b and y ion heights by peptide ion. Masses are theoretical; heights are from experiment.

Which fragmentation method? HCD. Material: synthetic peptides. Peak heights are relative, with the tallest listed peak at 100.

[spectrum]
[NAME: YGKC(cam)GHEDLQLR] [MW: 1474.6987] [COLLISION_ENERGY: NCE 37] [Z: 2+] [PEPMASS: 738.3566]
967.496: 100 "y8"
1127.526: 87 "y9"
529.346: 75 "y4"
773.415: 57 "y6"
644.373: 43 "y5"
175.119: 37 "y1"
910.474: 37 "y7"
564.267: 33 "y9(2+)"
656.825: 23 "y11(2+)"
628.314: 22 "y10(2+)"
455.741: 20 "y7(2+)"
509.218: 17 "b4"
288.203: 14 "y2"
416.262: 13 "y3"
349.187: 8 "b3"
566.239: 7 "b5"
703.298: 7 "b6"
947.368: 6 "b8"
484.251: 5 "y8(2+)"
832.341: 5 "b7"
1255.621: 4 "y10"
221.092: 3 "b2"
594.759: 3 "b10(2+)"
1060.452: 3 "b9"
1188.510: 3 "b10"
1301.594: 3 "b11"
1312.643: 3 "y11"

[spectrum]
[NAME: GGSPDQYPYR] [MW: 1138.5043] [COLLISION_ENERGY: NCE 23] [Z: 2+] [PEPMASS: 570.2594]
469.722: 100 "y7(2+)"
435.235: 98 "y3"
598.298: 74 "y4"
705.284: 26 "b7"
726.357: 24 "y5"
938.437: 15 "y7"
542.221: 14 "b6"
841.384: 14 "y6"
175.119: 13 "y1"
202.082: 10 "b3"
414.162: 10 "b5"
338.182: 5 "y2"
965.400: 5 "b9"
299.135: 4 "b4"

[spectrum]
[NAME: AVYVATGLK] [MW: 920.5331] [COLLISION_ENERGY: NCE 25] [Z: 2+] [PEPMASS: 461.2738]
751.435: 100 "y7"
171.113: 37 "b2"
489.303: 35 "y5"
588.372: 27 "y6"
376.221: 21 "y7(2+)"
334.176: 11 "b3"
418.266: 6 "y4"
317.218: 3 "y3"
147.113: 2 "y1"
425.755: 2 "y8(2+)"
433.245: 1 "b4"
605.329: 1 "b6"
850.503: 1 "y8"